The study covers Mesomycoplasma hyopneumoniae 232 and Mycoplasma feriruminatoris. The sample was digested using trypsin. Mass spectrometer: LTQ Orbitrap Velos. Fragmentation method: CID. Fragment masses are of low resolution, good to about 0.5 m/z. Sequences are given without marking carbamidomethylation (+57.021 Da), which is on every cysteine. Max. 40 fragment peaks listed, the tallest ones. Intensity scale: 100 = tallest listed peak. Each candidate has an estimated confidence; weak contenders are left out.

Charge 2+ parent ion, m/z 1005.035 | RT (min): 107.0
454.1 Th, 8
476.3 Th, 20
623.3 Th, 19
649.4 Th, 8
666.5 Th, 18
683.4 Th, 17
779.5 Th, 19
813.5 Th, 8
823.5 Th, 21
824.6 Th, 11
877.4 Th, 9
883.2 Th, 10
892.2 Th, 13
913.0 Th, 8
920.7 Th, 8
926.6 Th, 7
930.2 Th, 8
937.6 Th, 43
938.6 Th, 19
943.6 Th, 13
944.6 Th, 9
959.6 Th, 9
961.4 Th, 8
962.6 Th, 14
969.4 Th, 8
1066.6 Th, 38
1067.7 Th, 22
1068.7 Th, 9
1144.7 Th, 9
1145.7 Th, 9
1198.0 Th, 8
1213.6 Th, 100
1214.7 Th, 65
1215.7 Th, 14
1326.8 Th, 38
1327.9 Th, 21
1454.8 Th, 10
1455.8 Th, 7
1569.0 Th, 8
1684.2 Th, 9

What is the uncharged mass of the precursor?
Subtract 1.00728 from the m/z and multiply the result by 2: 2008.055 Da.

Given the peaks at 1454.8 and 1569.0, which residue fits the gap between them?
The residue mass of asparagine (N) is 114.0, which matches the gap of 114.2.

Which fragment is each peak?
476.3 -> y_4; 623.3 -> y_5 +F; 823.5 -> y_7 +SL; 937.6 -> y_8 +N; 1066.6 -> y_9 +E; 1213.6 -> y_10 +F; 1326.8 -> y_11 +I; 1454.8 -> y_12 +Q; 1569.0 -> y_13 +N; 892.2 -> y_15^2 +VD; 683.4 -> b_6; 943.6 -> b_8 +IF; 920.7 -> y_8-NH3; 666.5 -> b_6-NH3; 779.5 -> b_7-NH3; 926.6 -> b_8-NH3; 824.6 -> y_7+i; 938.6 -> y_8+i; 944.6 -> b_8+i; 1067.7 -> y_9+i; 1214.7 -> y_10+i; 1327.9 -> y_11+i; 1455.8 -> y_12+i

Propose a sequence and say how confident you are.
IIVDNQIFENSLFSELK, probability 0.99

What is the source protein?
ATP synthase subunit delta (atpH, Q601Z8, Mesomycoplasma hyopneumoniae), residues 155 to 171.

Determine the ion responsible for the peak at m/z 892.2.
m/z 892.2 = y_15^2; the last 15 residues (VDNQIFENSLFSELK), charge 2+.